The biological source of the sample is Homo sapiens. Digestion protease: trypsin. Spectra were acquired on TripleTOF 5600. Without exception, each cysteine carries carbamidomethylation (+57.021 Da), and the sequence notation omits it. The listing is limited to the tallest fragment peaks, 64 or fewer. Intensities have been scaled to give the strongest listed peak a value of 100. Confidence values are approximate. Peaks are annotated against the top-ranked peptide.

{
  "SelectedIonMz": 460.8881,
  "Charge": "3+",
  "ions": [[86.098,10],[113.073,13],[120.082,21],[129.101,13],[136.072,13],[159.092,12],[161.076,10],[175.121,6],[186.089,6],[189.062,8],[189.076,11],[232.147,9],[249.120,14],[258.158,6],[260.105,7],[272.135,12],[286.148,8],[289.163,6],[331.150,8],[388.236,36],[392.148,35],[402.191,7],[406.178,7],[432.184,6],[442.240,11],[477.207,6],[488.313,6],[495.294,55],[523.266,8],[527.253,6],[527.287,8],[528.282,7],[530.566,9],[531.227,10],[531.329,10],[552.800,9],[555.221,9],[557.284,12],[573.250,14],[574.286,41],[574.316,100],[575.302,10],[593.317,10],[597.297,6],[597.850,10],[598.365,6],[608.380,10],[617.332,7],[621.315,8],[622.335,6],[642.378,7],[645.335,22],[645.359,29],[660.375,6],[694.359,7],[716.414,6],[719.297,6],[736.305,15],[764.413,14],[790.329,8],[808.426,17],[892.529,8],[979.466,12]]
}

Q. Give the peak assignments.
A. 159.09 Imm-W, 161.08 a2+, 175.12 y1+, 260.11 b3+, 272.14 y2-NH3+, 289.16 y2+, 331.15 b4+, 388.24 y3+, 402.19 b5+, 406.18 internal AGNY, 557.28 y4-NH3+, 573.25 b7+, 574.32 y4+, 645.36 y5+, 719.30 b8-NH3+, 736.31 b8+, 790.33 b9-NH3+, 808.43 y6+, 979.47 y8+

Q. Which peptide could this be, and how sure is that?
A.
1) GMAAAGNYAWVNR, probability 99%

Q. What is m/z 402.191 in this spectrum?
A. m/z 402.191, ion b5+, the first 5 residues (GMAAA), charge 1+.

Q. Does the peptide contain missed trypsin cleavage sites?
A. None present.

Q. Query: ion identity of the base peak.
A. That peak, m/z 574.316, is y4+: the last 4 residues (WVNR), charge 1+.